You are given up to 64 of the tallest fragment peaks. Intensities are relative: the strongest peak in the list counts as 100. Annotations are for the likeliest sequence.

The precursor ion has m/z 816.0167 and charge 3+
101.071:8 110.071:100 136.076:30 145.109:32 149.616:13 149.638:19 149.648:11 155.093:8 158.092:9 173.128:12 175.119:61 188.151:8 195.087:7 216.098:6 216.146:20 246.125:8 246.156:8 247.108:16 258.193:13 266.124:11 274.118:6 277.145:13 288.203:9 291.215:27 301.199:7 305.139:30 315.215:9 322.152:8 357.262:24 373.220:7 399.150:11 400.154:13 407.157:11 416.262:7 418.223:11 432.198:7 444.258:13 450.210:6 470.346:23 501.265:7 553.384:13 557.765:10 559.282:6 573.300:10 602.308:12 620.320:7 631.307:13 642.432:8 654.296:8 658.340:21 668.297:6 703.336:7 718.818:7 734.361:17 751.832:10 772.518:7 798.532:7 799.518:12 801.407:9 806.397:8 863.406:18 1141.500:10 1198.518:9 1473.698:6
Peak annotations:
ion	m/z
b1 +(itraq4)-C(cam)	305.139
b2 +L	418.223
b4 +TT	620.320
b5 +N	734.361
b6 +E	863.406
b8 +YD	1141.500
b9 +G	1198.518
b10++ +H	668.297
b11++ +T	718.818
y3-H2O	407.157
b3-H2O	501.265
b4-H2O	602.308
a1	277.145
int(PSH)	322.152
int(PSHQ)	450.210
Q immonium	101.071
H immonium	110.071
Y immonium	136.076
cleaved tag	145.109
Peptide candidates:
* (itraq4)-C(cam)LTTNEYDGHTTYPSHQYD [very strong, 99%]
Calculated monoisotopic mass: 2445.0301 Da
Matched intensity: 38%
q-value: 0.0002
Protein: Flavin reductase (NADPH) (Blvrb, Q923D2)
Location: 188-206
Residues whose order the peaks leave open: Y7-D8, T12-D19

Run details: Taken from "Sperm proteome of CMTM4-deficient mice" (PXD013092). Sample source (organism): Mus musculus. Recorded for this sample: material: sperm; itraq mix: Cmtm4 knockout and wild type. The digestion used trypsin. The mass spectrometer was Q Exactive.